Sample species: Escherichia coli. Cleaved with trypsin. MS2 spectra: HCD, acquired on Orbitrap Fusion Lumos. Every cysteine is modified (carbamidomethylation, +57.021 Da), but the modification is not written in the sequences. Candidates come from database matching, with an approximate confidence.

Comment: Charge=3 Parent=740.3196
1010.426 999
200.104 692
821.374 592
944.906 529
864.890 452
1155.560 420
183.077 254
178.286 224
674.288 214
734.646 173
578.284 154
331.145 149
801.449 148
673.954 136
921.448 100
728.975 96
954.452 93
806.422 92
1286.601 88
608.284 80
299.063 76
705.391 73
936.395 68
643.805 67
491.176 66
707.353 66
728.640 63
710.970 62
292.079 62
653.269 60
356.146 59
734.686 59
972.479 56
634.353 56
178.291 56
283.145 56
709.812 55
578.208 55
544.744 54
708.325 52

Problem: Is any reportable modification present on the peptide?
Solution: No.

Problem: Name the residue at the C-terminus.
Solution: Arginine, i.e. R.

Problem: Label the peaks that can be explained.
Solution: 608.284 y5; 707.353 y6 +V; 806.422 y7 +V; 921.448 y8 +D; 1155.560 y10 +PH; 578.284 y10++; 1286.601 y11 +M; 643.805 y11++; 708.325 y12++ +E; 821.374 y14++ +PE; 864.890 y15++ +S; 944.906 y16++ +C; 1010.426 y17++ +M; 673.954 y17+++; 200.104 b2 +AQ; 331.145 b3 +M; 491.176 b4 +C; 578.208 b5 +S; 936.395 y16-NH3++; 183.077 b2-NH3; 734.646 precursor-NH3+++; 292.079 MC internal; 356.146 PEE internal; 674.288 y17+++ isotope

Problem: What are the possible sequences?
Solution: AQMCSPEEMPHDVVTMNSR
Assignment confidence: 99%